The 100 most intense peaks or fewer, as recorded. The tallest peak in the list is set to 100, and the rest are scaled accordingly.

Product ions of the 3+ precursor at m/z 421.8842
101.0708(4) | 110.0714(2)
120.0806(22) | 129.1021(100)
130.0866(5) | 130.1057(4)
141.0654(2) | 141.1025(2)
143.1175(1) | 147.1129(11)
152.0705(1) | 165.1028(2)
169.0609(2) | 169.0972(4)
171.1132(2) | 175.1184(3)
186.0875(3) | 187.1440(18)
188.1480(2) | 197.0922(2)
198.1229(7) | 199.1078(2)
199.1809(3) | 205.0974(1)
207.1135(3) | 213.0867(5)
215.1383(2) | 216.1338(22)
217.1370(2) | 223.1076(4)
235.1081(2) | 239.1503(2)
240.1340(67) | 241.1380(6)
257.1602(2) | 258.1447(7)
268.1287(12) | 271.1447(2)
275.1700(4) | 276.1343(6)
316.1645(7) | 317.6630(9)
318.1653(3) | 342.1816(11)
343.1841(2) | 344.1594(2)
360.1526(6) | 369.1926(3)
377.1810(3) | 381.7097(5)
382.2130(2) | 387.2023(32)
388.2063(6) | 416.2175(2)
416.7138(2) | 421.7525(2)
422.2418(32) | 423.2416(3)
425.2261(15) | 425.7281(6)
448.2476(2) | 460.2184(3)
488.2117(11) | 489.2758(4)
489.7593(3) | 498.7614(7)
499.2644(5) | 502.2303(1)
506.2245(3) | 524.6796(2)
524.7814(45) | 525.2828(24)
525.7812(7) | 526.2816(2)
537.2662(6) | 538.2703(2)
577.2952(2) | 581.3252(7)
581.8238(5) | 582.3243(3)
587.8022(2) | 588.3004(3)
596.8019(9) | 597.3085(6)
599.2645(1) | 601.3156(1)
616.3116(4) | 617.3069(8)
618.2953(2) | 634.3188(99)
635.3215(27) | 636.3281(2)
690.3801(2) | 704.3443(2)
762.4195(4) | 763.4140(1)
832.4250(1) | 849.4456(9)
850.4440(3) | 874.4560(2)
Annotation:
y1 +K 147.1129
y2 +Q 275.1700
y4 +DF 537.2662
y5 +P 634.3188
y5++ 317.6630
y6 +K 762.4195
y6++ 381.7097
y7 +S 849.4456
y7++ 425.2261
y8++ +F 498.7614
y10++ +N[-17.0265]V 596.8019
b2 +AN[-17.0265] 169.0609
b3 +V 268.1287
b5 +FS 502.2303
y1-H2O 129.1021
y1-NH3 130.0866
y2-H2O 257.1602
y2-NH3 258.1447
y5-H2O 616.3116
y7-NH3 832.4250
y7-H2O++ 416.2175
y7-NH3++ 416.7138
y8-H2O++ 489.7593
y10-H2O++ 587.8022
a2 141.0654
a3 240.1340
int. N[-17.0265]V-CO 169.0972
int. N[-17.0265]V 197.0922
int. SK-H2O 198.1229
int. FS-CO 207.1135
int. PD 213.0867
int. SK 216.1338
int. FS 235.1081
int. FQ 276.1343
int. N[-17.0265]VF 344.1594
int. PDF 360.1526
int. PDFQ 488.2117
immonium Q 101.0708
immonium F 120.0806
y1-H2O isotope 130.1057
int. SK isotope 217.1370
a3 isotope 241.1380
y5++ isotope 318.1653
y6++ isotope 382.2130
y7++ isotope 425.7281
y8++ isotope 499.2644
y4 isotope 538.2703
y10++ isotope 597.3085
y5 isotope 635.3215
y5 2nd isotope 636.3281
y7 isotope 850.4440
Assignment: AN[-17.0265]VFSKPDFQK (65%)
Neutral mass: 1262.631 Da

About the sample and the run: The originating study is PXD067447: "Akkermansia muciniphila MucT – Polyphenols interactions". The sample was prepared from Akkermansia muciniphila ATCC BAA-835. Sample conditions: strain: MucT (ATCC BAA-835); material: cells; medium: basal medium; treatment: vehicle control; time: 21 h. The digest was prepared with trypsin. Fragmentation by HCD; spectra measured on Orbitrap Exploris 480.